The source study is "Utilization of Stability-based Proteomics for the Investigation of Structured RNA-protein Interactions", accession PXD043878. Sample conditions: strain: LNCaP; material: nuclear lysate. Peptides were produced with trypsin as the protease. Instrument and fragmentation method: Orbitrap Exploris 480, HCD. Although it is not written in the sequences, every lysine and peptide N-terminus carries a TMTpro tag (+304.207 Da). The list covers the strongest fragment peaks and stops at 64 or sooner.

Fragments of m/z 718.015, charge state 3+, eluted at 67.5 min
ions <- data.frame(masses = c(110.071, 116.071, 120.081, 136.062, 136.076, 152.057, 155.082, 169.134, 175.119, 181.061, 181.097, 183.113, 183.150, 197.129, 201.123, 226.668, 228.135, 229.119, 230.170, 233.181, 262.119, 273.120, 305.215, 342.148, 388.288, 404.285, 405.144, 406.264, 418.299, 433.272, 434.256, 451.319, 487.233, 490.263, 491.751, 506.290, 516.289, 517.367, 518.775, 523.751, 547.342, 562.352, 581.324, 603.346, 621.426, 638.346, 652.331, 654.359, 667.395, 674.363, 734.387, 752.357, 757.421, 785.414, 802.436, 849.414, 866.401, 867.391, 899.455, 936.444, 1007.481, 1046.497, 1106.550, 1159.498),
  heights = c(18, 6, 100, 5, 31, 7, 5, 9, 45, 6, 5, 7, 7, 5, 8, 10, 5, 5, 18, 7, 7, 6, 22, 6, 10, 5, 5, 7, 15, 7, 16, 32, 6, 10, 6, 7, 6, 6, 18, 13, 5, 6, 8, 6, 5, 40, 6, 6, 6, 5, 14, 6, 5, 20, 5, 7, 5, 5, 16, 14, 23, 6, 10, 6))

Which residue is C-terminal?
Arginine, written R.

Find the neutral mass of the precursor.
In daltons, 2151.023, from (m/z − 1.00728) × 3.

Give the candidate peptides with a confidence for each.
* EFGFNM[Oxidation]VASDMISLDR: high

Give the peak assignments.
imm(F) (120.081); y1 (175.119); internal IS-H2O (183.113); internal IS (201.123); internal LD (229.119); internal FN (262.119); y2-NH3 (273.120); whole tag (305.215); internal ASDM (405.144); a1 (406.264); b1 (434.256); y4 (490.263); b2 (581.324); y5 (603.346); b3 (638.346); y6 (734.387); a4 (757.421); b4 (785.414); y7 (849.414); b5 (899.455); y8 (936.444); y9 (1007.481); b6 (1046.497); y10 (1106.550)

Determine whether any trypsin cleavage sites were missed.
None present.

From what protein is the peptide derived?
N-acetylgalactosaminyltransferase 7 (GALNT7, Q86SF2), residues 172 to 187.

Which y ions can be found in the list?
y1, y4, y5, y6, y7, y8, y9 and y10.